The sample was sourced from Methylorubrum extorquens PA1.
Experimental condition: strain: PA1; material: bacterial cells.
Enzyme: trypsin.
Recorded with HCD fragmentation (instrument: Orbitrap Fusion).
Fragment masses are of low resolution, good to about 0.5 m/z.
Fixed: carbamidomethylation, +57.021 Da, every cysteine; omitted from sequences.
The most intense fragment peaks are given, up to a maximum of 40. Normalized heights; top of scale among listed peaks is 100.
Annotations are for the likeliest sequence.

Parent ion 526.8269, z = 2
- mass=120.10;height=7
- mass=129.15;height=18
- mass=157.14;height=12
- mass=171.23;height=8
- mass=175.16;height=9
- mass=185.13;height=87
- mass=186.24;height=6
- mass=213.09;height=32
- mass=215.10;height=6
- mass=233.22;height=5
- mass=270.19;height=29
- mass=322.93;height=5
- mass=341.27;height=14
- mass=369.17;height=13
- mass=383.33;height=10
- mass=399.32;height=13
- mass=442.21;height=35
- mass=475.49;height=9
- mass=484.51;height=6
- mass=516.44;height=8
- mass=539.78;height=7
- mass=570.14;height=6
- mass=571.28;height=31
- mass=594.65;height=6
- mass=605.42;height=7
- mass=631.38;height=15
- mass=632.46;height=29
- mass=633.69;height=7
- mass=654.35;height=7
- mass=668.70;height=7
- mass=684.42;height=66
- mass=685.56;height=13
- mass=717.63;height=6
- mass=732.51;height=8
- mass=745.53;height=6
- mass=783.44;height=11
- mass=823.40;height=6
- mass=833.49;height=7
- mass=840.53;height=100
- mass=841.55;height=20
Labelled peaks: 175.16 [y1 +R], 442.21 [y4 +GPL], 571.28 [y5 +E], 684.42 [y6 +L], 783.44 [y7 +V], 840.53 [y8 +G], 213.09 [b2 +VI], 270.19 [b3 +G], 369.17 [b4 +V], 157.14 [y1-H2O], 383.33 [y7-H2O²⁺], 823.40 [y8-NH3], 185.13 [a2], 341.27 [a4], 685.56 [y6 13C], 841.55 [y8 13C]
Suggested sequence: VIGVLEGPLR
ID confidence: 0.99
Also possible: n/a
Mods: none | Calculated mass: 1051.6390 Da | Mass error: +0.3 ppm | Matched intensity: 70% | Bond coverage: 6 of 9 | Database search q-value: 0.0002 | Measured neutral mass: 1051.639 Da | Order taken from the database: V1-I2, G7-L9